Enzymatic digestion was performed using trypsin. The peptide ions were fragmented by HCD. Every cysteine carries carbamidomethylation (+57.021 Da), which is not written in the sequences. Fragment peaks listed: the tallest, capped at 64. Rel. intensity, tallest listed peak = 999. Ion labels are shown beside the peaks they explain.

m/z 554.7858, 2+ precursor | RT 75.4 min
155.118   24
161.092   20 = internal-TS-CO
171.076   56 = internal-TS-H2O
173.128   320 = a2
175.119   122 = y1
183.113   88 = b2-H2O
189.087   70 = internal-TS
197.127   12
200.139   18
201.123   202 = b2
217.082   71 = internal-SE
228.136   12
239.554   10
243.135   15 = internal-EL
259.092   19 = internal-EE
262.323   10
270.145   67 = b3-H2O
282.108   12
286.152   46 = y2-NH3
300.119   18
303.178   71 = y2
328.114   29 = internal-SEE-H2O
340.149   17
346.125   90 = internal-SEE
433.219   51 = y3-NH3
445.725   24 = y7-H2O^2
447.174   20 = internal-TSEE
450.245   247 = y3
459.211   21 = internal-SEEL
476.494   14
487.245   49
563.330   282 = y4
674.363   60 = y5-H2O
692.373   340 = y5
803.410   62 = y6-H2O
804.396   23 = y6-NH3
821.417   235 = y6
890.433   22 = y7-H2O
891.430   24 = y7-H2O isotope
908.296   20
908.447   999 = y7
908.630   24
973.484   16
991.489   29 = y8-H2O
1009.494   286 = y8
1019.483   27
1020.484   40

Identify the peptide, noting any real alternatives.
VTSEELFQR
Reliability: very strong

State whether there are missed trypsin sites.
No, none.

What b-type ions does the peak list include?
b2.